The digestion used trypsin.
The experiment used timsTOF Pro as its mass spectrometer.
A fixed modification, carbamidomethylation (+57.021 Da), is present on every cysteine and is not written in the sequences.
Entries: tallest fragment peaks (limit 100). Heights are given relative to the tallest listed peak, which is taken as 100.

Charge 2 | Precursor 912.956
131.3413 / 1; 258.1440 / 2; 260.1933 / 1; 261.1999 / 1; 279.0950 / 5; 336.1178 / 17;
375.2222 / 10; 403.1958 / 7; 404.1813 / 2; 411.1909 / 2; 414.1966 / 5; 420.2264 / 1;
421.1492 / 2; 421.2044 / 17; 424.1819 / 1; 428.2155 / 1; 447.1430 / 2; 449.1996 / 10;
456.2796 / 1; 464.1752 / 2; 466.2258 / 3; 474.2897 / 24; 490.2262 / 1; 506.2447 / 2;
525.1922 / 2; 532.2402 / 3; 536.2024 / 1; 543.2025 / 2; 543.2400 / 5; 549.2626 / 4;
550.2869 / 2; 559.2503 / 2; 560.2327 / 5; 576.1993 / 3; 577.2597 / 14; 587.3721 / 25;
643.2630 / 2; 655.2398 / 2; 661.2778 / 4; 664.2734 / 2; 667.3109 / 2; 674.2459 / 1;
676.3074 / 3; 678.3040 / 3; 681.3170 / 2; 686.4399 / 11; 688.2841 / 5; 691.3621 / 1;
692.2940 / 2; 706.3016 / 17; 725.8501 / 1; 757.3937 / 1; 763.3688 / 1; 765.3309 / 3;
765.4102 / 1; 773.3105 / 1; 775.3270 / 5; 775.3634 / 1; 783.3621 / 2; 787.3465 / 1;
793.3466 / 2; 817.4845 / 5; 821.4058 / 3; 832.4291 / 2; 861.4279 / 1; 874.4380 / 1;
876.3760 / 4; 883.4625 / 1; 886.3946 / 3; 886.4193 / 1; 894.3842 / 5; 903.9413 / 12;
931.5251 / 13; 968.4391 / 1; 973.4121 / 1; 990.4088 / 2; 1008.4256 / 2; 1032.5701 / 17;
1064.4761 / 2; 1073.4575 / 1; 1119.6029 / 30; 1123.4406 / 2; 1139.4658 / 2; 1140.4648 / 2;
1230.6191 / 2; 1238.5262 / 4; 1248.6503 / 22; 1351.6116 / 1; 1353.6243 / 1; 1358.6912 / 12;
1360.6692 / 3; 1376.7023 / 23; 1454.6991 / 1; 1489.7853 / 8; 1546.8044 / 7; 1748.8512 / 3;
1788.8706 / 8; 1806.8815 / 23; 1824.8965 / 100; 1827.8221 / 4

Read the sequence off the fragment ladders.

Neutral precursor mass: 1823.897 Da, from m/z 912.956 at charge 2+.

y ladder, starting at 19.018 for water plus a proton, read from the C-terminus:
y2 260.1933: +241.1755 = tentatively K + L/I, order unknown
y3 375.2222: +115.0289 = D
y4 474.2897: +99.0675 = V
y5 587.3721: +113.0824 = L/I
y6 686.4399: +99.0678 = V
y7 817.4845: +131.0446 = M
y8 931.5251: +114.0406 = N
y9 1032.5701: +101.0450 = T
y10 1119.6029: +87.0328 = S
y11 1248.6503: +129.0474 = E
y12 1376.7023: +128.0520 = Q
y13 1489.7853: +113.0830 = L/I
y14 1546.8044: +57.0191 = G
From: last y ion; to: whole peptide (MH+); difference: 278.10 = tentatively D + Y, or F + M, order unknown

b-ion series, N-terminus onward, starting at 1.007 (a proton):
b2 279.0950: +278.0877 = tentatively D + Y, or M + M(+15.99), order unknown
b3 336.1178: +57.0228 = G
b4 449.1996: +113.0818 = L/I
b5 577.2597: +128.0601 = Q
b6 706.3016: +129.0419 = E
b8 894.3842: +188.0826 = tentatively S + T, order unknown
b9 1008.4256: +114.0414 = N
b10 1139.4658: +131.0402 = M
b11 1238.5262: +99.0604 = V
b12 1351.6116: +113.0854 = L/I

The steps fix {278.0877}GLQESTNMVLVD{241.1755}, where a mass stands for residues that they leave open. L = Leu or Ile.

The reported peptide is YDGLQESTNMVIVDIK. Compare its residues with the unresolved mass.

278.0877 Da is YD, whose residues add up to 278.090.
241.1755 Da is IK, whose residues add up to 241.179.
Calculated mass 1823.898 Da; observed 1823.897 Da.

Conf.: 99%
Annotated peaks: 260.1933: y2+, 279.0950: b2+, 336.1178: b3+, 375.2222: y3+, 414.1966: int. DGLQ, 421.2044: a4+, 428.2155: int. GLQE, 449.1996: b4+, 456.2796: y4-H2O+, 474.2897: y4+, 549.2626: a5+, 559.2503: b5-H2O+, 560.2327: b5-NH3+, 577.2597: b5+, 587.3721: y5+, 678.3040: a6+, 686.4399: y6+, 688.2841: b6-H2O+, 706.3016: b6+, 775.3270: b7-H2O+, 817.4845: y7+, 876.3760: b8-H2O+, 894.3842: b8+, 903.9413: prec-H2O++, 931.5251: y8+, 990.4088: b9-H2O+, 1008.4256: b9+, 1032.5701: y9+, 1119.6029: y10+, 1139.4658: b10+, 1140.4648: b10+ 13C, 1230.6191: y11-H2O+, 1238.5262: b11+, 1248.6503: y11+, 1351.6116: b12+, 1358.6912: y12-H2O+, 1376.7023: y12+, 1489.7853: y13+, 1546.8044: y14+, 1824.8965: prec+